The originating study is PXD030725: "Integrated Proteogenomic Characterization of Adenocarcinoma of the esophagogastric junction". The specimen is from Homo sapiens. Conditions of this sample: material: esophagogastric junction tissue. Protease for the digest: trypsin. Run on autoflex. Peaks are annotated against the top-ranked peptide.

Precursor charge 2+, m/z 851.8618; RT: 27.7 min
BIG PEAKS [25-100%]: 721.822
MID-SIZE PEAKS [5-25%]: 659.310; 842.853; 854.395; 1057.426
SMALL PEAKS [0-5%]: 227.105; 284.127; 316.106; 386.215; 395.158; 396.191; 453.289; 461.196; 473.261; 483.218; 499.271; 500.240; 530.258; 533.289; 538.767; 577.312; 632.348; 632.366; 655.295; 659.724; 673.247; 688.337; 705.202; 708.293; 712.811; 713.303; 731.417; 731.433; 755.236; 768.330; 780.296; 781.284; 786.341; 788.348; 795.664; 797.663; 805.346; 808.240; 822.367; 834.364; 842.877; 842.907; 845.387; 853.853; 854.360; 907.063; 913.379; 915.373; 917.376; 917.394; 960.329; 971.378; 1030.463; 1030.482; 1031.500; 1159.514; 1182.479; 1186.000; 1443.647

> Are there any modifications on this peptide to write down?
No modification to report.

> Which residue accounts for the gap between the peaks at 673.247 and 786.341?
Between the peaks lies a gap of 113.094, matching leucine or isoleucine (L/I), for which the residue mass is 113.084.

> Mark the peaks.
386.22 = y4+; 530.26 = y6+; 655.30 = internal PGEELE; 659.31 = y7+; 673.25 = b6+; 712.81 = y14-H2O++; 713.30 = y14-NH3++; 721.82 = y14++; 768.33 = b7-H2O+; 786.34 = b7+; 788.35 = y8+; 842.85 = parent-H2O++; 915.37 = b8+; 917.39 = y9+; 1030.48 = y10+; 1159.51 = y11+

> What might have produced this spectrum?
{"MEPGEELEEEGSPGGR": "99%"}

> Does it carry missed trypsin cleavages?
Zero missed sites.

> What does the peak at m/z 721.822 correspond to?
mz=721.822; ion=y14++; description=the last 14 residues (PGEELEEEGSPGGR), charge 2+

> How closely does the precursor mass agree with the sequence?
With a calculated m/z of 851.8649, the error comes to -3.6 ppm.

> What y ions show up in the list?
y4, y6, y7, y8, y9, y10, y11 and y14.